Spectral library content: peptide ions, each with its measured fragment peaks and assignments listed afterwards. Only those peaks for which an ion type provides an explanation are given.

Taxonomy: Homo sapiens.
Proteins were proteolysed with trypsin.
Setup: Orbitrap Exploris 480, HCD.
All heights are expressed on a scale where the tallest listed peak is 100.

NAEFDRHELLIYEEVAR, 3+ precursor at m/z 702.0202
120.081:13 Imm-F
136.076:26 Imm-Y
158.093:39 a(2)
175.119:23 y(1)
186.087:24 b(2)
246.156:5 y(2)
315.129:11 b(3)
345.225:10 y(3)
435.697:13 b(7)^2
474.267:20 y(4)
491.705:10 b(8)-NH3^2
500.217:68 b(8)^2
548.247:12 b(9)-NH3^2
556.760:68 b(9)^2
585.297:4 y(5)-H2O
603.310:31 y(5)
604.793:6 b(10)-NH3^2
613.302:28 b(10)^2
669.843:5 b(11)^2
733.323:6 b(6)
764.417:11 y(12)^2
766.373:100 y(6)
821.926:8 y(13)^2
822.424:10 y(13)^2 13C
870.387:10 b(7)
879.456:58 y(7)
895.470:28 y(14)^2
950.986:7 y(15)-H2O^2
959.986:36 y(15)^2
992.540:35 y(8)
995.506:11 y(16)^2
1105.623:15 y(9)
1112.509:9 b(9)
1225.600:10 b(10)
1234.665:5 y(10)
Conf.: 0.99

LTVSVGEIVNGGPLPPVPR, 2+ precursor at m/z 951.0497
175.119:19 y(1)
187.108:9 VS internal
187.145:9 a(2)
197.128:18 b(2)-H2O
215.139:21 b(2)
272.172:40 y(2)
296.197:17 b(3)-H2O
300.155:11 GEI internal
365.220:14 GPLP internal
373.174:8 SVGE internal
383.230:30 b(4)-H2O
401.238:9 b(4)
468.291:8 y(4)
548.326:10 y(5)-NH3
565.346:94 y(5)
668.357:9 b(7)-H2O
686.365:8 b(7)
832.506:18 y(8)
889.528:33 y(9)
1003.569:62 y(10)
1102.640:72 y(11)
1215.722:31 y(12)
1344.766:15 y(13)
1401.782:100 y(14)
1500.852:24 y(15)
1587.874:18 y(16)
Conf.: 0.99

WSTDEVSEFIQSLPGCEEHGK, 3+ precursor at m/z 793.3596
120.081:41 Imm-F
129.102:16 y(1)-H2O
130.086:4 y(1)-NH3
147.113:8 y(1)
155.081:6 PG internal
159.092:39 Imm-W
173.128:18 SL-CO internal
198.087:9 QS-H2O internal
201.123:11 SL internal
216.098:6 QS internal
217.081:7 TD internal
233.164:5 FI-CO internal
242.150:7 IQ internal
245.077:4 DE internal
261.160:5 FI internal
274.119:5 b(2)
341.191:12 y(3)
364.151:6 SEF internal
428.684:22 y(8)^2
470.235:5 y(4)
516.174:4 PGCEE internal
653.230:11 PGCEEH internal
702.281:5 y(6)
718.297:5 b(6)
759.303:9 y(7)
838.338:8 y(8)-H2O
856.360:100 y(8)
969.442:8 y(9)
1056.477:17 y(10)
1063.442:4 b(9)-H2O
1081.438:9 b(9)
1167.504:9 y(11)-NH3
1184.541:6 y(11)
Conf.: 0.99

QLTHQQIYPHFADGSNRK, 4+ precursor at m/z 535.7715
120.081:57 Imm-F
129.102:100 y(1)-H2O
130.086:10 y(1)-NH3
136.076:61 Imm-Y
147.113:18 y(1)
359.685:11 b(6)-H2O^2
416.228:10 b(7)-H2O^2
516.252:24 y(9)^2
531.265:9 precursor-H2O^4
561.313:20 y(5)
564.781:26 y(10)^2
591.285:10 b(5)-NH3
608.309:10 b(5)
646.313:11 y(11)^2
676.335:14 y(6)
719.357:26 b(6)-NH3
747.385:95 y(7)
832.432:11 b(7)-NH3
894.446:28 y(8)
Conf.: 0.99